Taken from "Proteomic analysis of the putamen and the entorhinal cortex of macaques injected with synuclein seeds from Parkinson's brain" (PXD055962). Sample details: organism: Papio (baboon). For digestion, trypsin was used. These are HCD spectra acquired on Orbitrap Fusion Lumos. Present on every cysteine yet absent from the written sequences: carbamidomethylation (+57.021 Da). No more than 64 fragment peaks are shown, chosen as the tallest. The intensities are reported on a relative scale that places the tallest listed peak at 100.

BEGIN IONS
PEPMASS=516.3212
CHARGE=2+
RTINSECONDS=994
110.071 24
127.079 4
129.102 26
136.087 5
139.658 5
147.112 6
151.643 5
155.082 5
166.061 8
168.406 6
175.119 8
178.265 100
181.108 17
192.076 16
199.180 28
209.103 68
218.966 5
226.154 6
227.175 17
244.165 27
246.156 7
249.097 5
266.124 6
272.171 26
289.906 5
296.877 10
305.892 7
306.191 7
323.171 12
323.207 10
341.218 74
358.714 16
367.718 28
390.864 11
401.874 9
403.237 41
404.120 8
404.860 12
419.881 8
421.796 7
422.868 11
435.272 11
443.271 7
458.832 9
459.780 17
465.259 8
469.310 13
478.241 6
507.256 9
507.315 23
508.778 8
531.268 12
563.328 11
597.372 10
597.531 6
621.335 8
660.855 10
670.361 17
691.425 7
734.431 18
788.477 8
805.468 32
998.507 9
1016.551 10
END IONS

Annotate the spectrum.
110.071	imm H
129.102	y1-H2O
147.112	y1
181.108	AH-CO internal
199.180	a2
209.103	AH internal
226.154	y2-H2O
227.175	b2
244.165	y2
266.124	HQ internal
323.207	y3-H2O
341.218	y3
367.718	y6²⁺
403.237	y7²⁺
435.272	b4
443.271	b8²⁺
459.780	y8²⁺
465.259	AHQK internal
469.310	y4
507.315	precursor-H2O²⁺
563.328	b5
597.372	y5
691.425	b6
734.431	y6
788.477	b7
805.468	y7

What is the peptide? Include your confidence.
{"LLAHQKPPK": "secure, 99%"}

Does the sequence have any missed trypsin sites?
Zero.

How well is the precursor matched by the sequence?
The deviation from the calculated m/z of 516.3217 is -0.9 ppm.